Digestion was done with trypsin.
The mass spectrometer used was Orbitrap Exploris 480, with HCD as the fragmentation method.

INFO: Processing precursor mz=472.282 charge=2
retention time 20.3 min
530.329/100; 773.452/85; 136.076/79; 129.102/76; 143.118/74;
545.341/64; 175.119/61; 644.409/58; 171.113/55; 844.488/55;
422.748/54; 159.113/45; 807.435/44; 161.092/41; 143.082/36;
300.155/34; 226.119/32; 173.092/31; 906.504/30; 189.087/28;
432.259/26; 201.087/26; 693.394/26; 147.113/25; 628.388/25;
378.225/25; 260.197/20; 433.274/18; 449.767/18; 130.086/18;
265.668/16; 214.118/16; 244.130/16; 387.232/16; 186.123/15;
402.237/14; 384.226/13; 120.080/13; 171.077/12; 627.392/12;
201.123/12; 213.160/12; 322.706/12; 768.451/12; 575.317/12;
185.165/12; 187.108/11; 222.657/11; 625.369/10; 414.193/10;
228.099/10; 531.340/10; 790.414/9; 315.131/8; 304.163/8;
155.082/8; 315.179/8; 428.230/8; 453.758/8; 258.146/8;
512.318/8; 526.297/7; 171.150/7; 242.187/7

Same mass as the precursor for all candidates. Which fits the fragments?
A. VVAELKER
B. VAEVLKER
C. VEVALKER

Answer: B

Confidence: 0.99
Peak annotations: 773.452 -> y6+; 143.118 -> a2+; 545.341 -> y4+; 175.119 -> y1+; 644.409 -> y5+; 171.113 -> b2+; 844.488 -> y7+; 422.748 -> y7++; 300.155 -> b3+; 432.259 -> y3+; 378.225 -> y6-H2O++; 387.232 -> y6++; 322.706 -> y5++; 304.163 -> y2+